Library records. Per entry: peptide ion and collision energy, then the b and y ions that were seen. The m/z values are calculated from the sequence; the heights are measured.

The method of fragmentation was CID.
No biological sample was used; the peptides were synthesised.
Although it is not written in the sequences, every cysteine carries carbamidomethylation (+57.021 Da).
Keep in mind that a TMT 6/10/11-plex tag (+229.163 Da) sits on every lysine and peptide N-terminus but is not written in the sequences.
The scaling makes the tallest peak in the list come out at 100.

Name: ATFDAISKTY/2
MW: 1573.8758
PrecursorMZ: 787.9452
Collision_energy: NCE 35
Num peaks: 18
301.207 11 b1
402.255 11 b2
549.323 7 b3
587.321 1 y8^2
637.845 10 y9^2
640.387 9 y3
646.884 42 b8^2
664.350 100 b4
697.408 32 b9^2
727.419 35 y4
735.387 37 b5
840.503 12 y5
848.472 21 b6
911.540 79 y6
935.504 4 b7
1026.567 15 y7
1173.635 12 y8
1274.683 14 y9

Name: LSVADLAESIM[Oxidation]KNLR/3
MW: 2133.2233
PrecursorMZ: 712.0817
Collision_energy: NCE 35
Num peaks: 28
288.203 19 y2
343.254 35 b1
380.256 8 y4^2
402.246 14 y3
430.286 27 b2
453.773 3 y5^2
510.315 8 y6^2
529.355 24 b3
553.831 43 y7^2
600.392 35 b4
618.353 16 y8^2
653.871 19 y9^2
715.419 100 b5
759.504 32 y4
767.927 19 y11^2
803.445 22 y12^2
828.503 41 b6
852.979 24 y13^2
867.000 19 b12^2
896.495 65 y14^2
899.540 30 b7
906.539 11 y5
924.021 22 b13^2
980.563 84 b14^2
1019.623 5 y6
1028.583 46 b8
1106.655 5 y7
1115.615 11 b9

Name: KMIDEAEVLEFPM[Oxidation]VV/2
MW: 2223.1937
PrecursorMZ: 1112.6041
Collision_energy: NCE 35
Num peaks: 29
364.190 2 y3
461.243 44 y4
587.428 6 b1
608.311 18 y5
638.355 18 b7^2
687.889 25 b8^2
718.469 3 b2
737.354 2 y6
744.431 29 b9^2
808.952 100 b10^2
831.553 5 b3
850.438 6 y7
882.486 100 b11^2
931.013 16 b12^2
946.580 31 b4
949.506 7 y8
1004.530 54 b13^2
1054.065 79 b14^2
1075.622 8 b5
1078.549 6 y9
1146.659 6 b6
1149.586 2 y10
1275.702 13 b7
1278.629 2 y11
1374.770 24 b8
1487.854 31 b9
1616.897 44 b10
1637.780 2 y14
1763.965 68 b11

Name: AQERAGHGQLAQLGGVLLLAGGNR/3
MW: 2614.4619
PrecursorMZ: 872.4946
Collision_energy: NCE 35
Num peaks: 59
301.207 3 b1
403.205 5 y4
421.738 3 b6^2
429.266 4 b2
474.242 10 y5
485.296 2 y10^2
490.267 2 b7^2
513.806 3 y11^2
518.778 5 b8^2
558.308 9 b3
570.348 5 y12^2
582.807 23 b9^2
587.326 19 y6
634.378 2 y13^2
639.349 30 b10^2
669.896 1 y14^2
674.868 48 b11^2
700.410 21 y7
714.410 4 b4
726.438 11 y15^2
738.897 100 b12^2
785.447 9 b5
790.468 4 y16^2
795.439 69 b13^2
813.494 28 y8
818.978 34 y17^2
823.950 20 b14^2
842.468 19 b6
852.461 41 b15^2
887.508 7 y18^2
901.995 16 b16^2
912.562 7 y9
916.018 1 y19^2
951.537 8 y20^2
958.537 32 b17^2
969.584 21 y10
979.527 6 b7
1015.079 17 b18^2
1026.605 65 y11
1029.588 18 y21^2
1036.549 2 b8
1071.621 27 b19^2
1094.109 6 y22^2
1107.139 15 b20^2
1135.650 8 b21^2
1139.690 32 y12
1158.138 11 y23^2
1164.607 5 b9
1221.182 13 b23^2
1267.748 13 y13
1277.691 1 b10
1338.785 18 y14
1348.728 4 b11
1451.869 5 y15
1476.787 1 b12
1579.928 3 y16
1589.871 4 b13
1636.949 2 y17
1902.067 2 y20

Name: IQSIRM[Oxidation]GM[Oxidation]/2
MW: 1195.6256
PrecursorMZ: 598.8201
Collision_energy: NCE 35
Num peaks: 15
223.075 1 y2
343.254 12 b1
370.110 3 y3
414.269 7 b5^2
471.313 7 b2
487.786 6 b6^2
516.297 12 b7^2
526.211 4 y4
558.345 100 b3
639.295 1 y5
671.429 8 b4
726.327 3 y6
827.530 4 b5
854.386 9 y7
1031.587 2 b7

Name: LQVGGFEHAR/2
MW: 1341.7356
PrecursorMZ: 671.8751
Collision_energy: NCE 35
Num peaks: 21
246.156 3 y2
330.167 1 y5^2
343.254 31 b1
358.677 1 y6^2
383.215 48 y3
471.313 49 b2
512.258 5 y4
549.301 45 b8^2
570.381 28 b3
584.819 26 b9^2
627.403 12 b4
659.326 4 y5
684.424 10 b5
716.347 12 y6
773.369 55 y7
831.493 18 b6
872.437 41 y8
960.535 100 b7
1000.496 63 y9
1097.594 22 b8
1168.631 33 b9